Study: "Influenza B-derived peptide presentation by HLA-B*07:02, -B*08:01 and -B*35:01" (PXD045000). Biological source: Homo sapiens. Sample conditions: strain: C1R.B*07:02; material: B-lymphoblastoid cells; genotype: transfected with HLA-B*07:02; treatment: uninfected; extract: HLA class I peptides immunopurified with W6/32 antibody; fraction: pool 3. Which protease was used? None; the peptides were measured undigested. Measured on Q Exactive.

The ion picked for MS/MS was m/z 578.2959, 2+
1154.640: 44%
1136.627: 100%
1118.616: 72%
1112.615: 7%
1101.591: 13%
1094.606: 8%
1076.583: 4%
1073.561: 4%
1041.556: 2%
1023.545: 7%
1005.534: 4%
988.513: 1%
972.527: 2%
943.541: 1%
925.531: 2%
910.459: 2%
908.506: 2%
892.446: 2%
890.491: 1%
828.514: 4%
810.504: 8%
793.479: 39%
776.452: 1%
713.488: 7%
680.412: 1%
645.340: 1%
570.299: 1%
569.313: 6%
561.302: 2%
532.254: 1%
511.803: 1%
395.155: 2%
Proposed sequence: QPADVIKTHM[Oxidation] - about even
Precursor neutral mass: 1154.577 Da
Peaks accounted for: b9-H2O = 972.527, b4-NH3 = 395.155, y6-CH4SO = 680.412, y5 = 645.340, y4 = 532.254
Probable second peptide in the scan: NPDDRRRLL, 2+, precursor 577.82. Ions: y5 = 713.488, y6 = 828.514, b7 = 910.459, y7 = 943.541, b8 = 1023.545